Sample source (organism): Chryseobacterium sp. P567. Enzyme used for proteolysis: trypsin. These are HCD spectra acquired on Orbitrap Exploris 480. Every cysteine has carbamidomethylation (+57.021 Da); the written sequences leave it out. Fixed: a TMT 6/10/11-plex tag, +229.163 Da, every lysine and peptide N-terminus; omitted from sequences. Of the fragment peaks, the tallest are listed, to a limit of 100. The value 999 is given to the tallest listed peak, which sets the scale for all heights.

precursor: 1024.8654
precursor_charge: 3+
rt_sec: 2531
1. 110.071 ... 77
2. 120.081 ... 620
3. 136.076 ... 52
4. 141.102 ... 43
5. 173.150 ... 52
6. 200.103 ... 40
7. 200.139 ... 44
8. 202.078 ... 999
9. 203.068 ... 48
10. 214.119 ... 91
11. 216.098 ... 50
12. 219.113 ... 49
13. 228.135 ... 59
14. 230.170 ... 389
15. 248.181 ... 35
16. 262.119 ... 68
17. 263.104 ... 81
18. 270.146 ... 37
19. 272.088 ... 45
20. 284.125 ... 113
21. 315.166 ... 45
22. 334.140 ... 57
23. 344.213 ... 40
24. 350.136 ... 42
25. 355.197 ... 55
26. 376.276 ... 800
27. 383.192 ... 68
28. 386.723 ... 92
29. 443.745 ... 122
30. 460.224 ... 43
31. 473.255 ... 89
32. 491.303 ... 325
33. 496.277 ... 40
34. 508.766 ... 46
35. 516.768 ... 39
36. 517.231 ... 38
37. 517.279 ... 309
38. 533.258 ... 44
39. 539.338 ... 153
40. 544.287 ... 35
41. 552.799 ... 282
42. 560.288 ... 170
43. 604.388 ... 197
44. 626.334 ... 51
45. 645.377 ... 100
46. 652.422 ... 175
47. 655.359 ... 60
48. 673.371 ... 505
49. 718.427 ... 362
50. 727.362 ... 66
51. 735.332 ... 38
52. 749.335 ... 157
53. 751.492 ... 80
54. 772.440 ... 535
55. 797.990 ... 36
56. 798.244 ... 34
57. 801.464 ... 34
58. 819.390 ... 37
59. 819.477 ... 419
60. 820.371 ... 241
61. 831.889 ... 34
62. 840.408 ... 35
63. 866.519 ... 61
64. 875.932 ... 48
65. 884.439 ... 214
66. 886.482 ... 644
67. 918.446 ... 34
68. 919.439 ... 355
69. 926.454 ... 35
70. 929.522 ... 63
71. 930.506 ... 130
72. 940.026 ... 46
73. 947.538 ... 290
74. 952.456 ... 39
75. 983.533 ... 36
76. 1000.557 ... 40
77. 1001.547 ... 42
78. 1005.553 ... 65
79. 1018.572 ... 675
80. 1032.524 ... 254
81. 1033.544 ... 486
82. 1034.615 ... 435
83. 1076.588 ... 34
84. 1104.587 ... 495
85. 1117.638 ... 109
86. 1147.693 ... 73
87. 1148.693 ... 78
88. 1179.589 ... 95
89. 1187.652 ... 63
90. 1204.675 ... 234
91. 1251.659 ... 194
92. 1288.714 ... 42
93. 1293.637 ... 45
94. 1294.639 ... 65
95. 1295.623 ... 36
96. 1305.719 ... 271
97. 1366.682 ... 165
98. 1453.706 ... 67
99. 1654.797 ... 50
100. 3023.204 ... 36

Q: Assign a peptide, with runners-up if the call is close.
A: NESIVNFAFDSSNLTSVAQTNLDK, 0.99

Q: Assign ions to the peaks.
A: 120.081 is F immonium | 200.103 is internal AQ | 200.139 is internal NL-28 | 203.068 is internal DS | 214.119 is internal VN | 216.098 is internal TN | 219.113 is internal FA | 228.135 is internal NL | 230.170 is cleaved tag | 262.119 is internal NF | 263.104 is internal FD | 315.166 is internal SNL | 334.140 is internal AFD | 344.213 is b1 | 350.136 is internal FDS | 376.276 is y1 | 473.255 is b2 | 491.303 is y2 | 560.288 is b3 | 604.388 is y3 | 645.377 is a4 | 655.359 is b4-18 | 673.371 is b4 | 718.427 is y4 | 772.440 is b5 | 801.464 is y5-18 | 819.477 is y5 | 886.482 is b6 | 929.522 is y6-18 | 930.506 is y6-17 | 947.538 is y6 | 1000.557 is y7-18 | 1001.547 is y7-17 | 1005.553 is a7 | 1018.572 is y7 | 1033.544 is b7 | 1076.588 is a8 | 1104.587 is b8 | 1117.638 is y8 | 1187.652 is y9-17 | 1204.675 is y9 | 1251.659 is b9 | 1305.719 is y10 | 1366.682 is b10 | 1453.706 is b11 | 1654.797 is b13

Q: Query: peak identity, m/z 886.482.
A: The ion observed at m/z 886.482 is b6. It represents the first 6 residues (NESIVN), charge 1+.

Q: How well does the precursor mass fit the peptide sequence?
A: That is an error of -2.4 ppm, since the calculated m/z is 1024.8678.

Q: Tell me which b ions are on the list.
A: b1, b2, b3, b4, b5, b6, b7, b8, b9, b10, b11 and b13.

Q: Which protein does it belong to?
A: OmpA family protein (EU348_16820, A0A411DQU0, Chryseobacterium indologenes), residues 109 to 132.